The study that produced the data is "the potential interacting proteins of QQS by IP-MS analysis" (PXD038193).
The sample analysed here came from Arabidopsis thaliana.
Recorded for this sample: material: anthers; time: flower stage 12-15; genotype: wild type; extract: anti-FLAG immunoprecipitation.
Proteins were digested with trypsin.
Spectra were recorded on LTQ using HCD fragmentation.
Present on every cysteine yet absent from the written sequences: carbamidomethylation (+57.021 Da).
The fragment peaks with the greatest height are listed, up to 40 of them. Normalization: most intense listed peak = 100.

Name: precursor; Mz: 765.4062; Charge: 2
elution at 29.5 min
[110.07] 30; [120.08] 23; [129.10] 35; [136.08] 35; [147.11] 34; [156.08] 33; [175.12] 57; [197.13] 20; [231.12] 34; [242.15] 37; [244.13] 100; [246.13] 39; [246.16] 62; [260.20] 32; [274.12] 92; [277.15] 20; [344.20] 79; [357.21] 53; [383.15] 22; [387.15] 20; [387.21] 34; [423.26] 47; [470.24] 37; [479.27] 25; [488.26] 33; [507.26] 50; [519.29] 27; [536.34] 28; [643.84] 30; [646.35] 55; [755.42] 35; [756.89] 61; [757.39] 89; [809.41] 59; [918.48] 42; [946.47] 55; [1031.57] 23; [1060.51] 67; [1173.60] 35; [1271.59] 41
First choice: SGVLLNHYGLTEAR, probability 99%
Formula: C67H108N20O21
Calculated mass: 1528.7998 Da
Intensity explained: 46%
Cleavages seen: 8 of 13
Measured neutral mass: 1528.798 Da
Termini: one end was not made by the enzyme
Residues whose order the peaks leave open: S1-V3, G9-E12
Matched peaks:
mz,ion
110.07,immonium H
136.08,immonium Y
175.12,y1
244.13,b3
246.16,y2
357.21,b4
643.84,y11^2+
646.35,y6
756.89,prec-17^2+
757.39,prec-17^2+ iso1
809.41,y7
946.47,y8
1060.51,y9
1173.60,y10